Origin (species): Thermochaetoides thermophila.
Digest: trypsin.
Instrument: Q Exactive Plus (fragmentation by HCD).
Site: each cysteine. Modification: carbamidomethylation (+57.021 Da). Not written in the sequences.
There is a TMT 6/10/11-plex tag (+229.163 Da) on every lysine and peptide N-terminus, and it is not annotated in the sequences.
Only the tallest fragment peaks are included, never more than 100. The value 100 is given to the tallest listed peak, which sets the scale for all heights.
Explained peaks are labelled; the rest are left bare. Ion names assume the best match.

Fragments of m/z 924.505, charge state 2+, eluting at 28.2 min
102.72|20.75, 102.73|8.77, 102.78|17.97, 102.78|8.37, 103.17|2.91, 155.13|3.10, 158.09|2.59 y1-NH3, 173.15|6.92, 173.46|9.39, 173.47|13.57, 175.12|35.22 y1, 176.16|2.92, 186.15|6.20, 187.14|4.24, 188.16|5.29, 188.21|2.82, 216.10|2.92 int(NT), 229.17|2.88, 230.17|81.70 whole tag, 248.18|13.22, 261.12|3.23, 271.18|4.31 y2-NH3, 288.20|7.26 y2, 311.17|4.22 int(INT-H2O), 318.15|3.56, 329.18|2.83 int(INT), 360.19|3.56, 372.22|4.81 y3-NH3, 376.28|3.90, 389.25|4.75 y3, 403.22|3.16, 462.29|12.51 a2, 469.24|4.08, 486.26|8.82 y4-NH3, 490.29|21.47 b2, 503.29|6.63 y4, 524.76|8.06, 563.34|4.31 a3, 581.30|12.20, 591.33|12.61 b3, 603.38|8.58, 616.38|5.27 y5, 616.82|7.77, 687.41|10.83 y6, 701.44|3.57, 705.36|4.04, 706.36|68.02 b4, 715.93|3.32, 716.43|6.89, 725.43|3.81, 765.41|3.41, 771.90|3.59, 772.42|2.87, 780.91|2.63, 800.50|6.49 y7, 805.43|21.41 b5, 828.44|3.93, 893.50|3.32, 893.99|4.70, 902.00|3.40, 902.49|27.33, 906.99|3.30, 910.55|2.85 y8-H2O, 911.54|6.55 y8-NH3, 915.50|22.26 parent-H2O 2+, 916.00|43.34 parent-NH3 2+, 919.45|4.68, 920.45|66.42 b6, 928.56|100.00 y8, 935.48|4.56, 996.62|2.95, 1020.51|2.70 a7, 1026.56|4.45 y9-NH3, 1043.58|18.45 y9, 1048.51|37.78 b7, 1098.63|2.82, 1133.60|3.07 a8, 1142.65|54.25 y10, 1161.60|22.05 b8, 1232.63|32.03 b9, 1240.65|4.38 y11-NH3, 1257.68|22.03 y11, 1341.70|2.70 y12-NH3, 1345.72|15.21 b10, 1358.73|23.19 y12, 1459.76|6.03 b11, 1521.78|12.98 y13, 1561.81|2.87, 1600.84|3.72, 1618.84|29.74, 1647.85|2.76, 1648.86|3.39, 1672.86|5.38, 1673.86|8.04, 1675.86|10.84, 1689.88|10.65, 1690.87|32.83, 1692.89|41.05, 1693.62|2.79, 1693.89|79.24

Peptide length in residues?
Length: 14 residues.

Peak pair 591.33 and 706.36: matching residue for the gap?
A residue mass of 115.03, that of aspartate (D), matches the observed gap of 115.03.

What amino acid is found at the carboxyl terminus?
Arginine, i.e. R.

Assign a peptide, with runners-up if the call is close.
1) PYTDVDQLAINTIR | secure, 99%